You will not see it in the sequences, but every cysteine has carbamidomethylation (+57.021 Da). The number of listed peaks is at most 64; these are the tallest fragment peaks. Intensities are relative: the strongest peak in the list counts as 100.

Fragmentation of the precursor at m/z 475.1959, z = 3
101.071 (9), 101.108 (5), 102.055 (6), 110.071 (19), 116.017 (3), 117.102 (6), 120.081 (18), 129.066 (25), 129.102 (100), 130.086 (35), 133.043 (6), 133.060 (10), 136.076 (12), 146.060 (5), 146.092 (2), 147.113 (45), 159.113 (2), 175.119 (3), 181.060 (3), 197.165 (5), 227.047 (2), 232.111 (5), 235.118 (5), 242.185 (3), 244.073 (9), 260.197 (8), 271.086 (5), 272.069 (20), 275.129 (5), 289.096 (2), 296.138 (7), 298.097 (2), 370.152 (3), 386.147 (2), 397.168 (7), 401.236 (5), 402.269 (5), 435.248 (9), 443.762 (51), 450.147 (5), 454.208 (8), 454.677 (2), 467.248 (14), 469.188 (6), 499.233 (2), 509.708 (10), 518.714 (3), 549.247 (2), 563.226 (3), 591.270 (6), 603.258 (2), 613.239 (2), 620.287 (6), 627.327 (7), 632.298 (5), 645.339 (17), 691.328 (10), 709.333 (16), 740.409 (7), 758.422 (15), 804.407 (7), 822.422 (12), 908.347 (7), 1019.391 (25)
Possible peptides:
  QCVQDSDHCFK (0.99)
Mods: only the fixed ones; Monoisotopic mass: 1422.5656 Da; Share of listed intensity explained: 52%; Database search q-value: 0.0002
Matched peaks:
101.071 9 a1
101.108 5 K immonium
102.055 6 none
110.071 19 H immonium
116.017 3 none
117.102 6 none
120.081 18 F immonium
129.066 25 none
129.102 100 y1-H2O
130.086 35 y1-NH3
133.043 6 C(cam) immonium
133.060 10 none
136.076 12 none
146.060 5 none
146.092 2 none
147.113 45 y1
159.113 2 none
175.119 3 none
181.060 3 none
197.165 5 none
227.047 2 none
232.111 5 none
235.118 5 none
242.185 3 none
244.073 9 none
260.197 8 none
271.086 5 b2-H2O
272.069 20 b2-NH3
275.129 5 none
289.096 2 b2
296.138 7 y4^2
298.097 2 none
370.152 3 b3-H2O
386.147 2 none
397.168 7 y6^2
401.236 5 none
402.269 5 none
435.248 9 none
443.762 51 none
450.147 5 none
454.208 8 y3
454.677 2 y7^2
467.248 14 none
469.188 6 precursor-H2O^3
499.233 2 none
509.708 10 y8-H2O^2
518.714 3 y8^2
549.247 2 none
563.226 3 none
591.270 6 y4
603.258 2 none
613.239 2 b5-H2O
620.287 6 none
627.327 7 none
632.298 5 none
645.339 17 none
691.328 10 none
709.333 16 none
740.409 7 none
758.422 15 none
804.407 7 none
822.422 12 none
908.347 7 y7
1019.391 25 y8-NH3

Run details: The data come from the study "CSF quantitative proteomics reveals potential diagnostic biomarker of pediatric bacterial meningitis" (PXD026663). The sample derives from Homo sapiens. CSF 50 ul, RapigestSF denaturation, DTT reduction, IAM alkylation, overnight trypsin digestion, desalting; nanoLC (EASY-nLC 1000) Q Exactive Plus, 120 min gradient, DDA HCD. Conditions of this sample: material: cerebrospinal fluid. Proteins were subjected to digestion with trypsin. Peaks come from MaxQuant's processed lists, in which most multiply charged fragments are given as 1+.